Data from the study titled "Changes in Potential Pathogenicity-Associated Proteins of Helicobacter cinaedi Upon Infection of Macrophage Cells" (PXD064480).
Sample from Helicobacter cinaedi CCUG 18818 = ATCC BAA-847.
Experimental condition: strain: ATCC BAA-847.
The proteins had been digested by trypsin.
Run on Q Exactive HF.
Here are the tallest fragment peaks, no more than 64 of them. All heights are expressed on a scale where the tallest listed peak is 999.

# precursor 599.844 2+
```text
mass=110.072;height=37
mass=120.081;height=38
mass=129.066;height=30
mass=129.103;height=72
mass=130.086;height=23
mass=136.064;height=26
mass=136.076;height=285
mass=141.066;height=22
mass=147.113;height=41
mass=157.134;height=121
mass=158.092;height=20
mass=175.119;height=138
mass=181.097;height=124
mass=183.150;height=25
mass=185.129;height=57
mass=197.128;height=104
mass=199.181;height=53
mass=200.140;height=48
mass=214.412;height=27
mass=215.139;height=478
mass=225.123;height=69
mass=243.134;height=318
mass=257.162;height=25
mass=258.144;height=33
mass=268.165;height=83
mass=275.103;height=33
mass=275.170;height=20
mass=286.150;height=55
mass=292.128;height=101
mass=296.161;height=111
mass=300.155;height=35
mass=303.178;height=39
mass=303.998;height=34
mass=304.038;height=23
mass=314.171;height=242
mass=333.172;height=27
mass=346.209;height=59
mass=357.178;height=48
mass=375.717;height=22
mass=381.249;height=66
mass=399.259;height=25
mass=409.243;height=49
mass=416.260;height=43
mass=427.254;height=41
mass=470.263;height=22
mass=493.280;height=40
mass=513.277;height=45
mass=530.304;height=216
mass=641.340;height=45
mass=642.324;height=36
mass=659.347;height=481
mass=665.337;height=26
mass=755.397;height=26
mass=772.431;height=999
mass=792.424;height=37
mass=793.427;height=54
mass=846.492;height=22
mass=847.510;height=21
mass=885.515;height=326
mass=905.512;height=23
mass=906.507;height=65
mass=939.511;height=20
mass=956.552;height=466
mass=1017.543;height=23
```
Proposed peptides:
1. ELAIIENIQR: near certain, 99%
Modifications: none
Theoretical neutral mass: 1197.6717 Da
Intensity explained: 71%
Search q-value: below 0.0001
From protein: Chromosome partitioning protein (parB, A0AAI8MN30)
Species: Helicobacter cinaedi
Observed mass: 1197.673 Da
Order not fixed by the main ion series: E1-L2
Explained peaks: 157.134 -> internal LA-28, 158.092 -> y1-17, 175.119 -> y1, 185.129 -> internal LA, 215.139 -> a2, 225.123 -> b2-18, 243.134 -> b2, 286.150 -> y2-17, 296.161 -> b3-18, 303.178 -> y2, 314.171 -> b3, 357.178 -> internal IEN, 399.259 -> a4, 409.243 -> b4-18, 416.260 -> y3, 427.254 -> b4, 470.263 -> y8-17^2+, 513.277 -> y4-17, 530.304 -> y4, 641.340 -> y5-18, 642.324 -> y5-17, 659.347 -> y5, 755.397 -> y6-17, 772.431 -> y6, 885.515 -> y7, 956.552 -> y8
Probably co-isolated: YQIGEIFAQK, charge 2, m/z 598.82; its peaks: 147.113 -> y1, 275.170 -> y2, 292.128 -> b2, 346.209 -> y3, 493.280 -> y4, 792.424 -> y7, 905.512 -> y8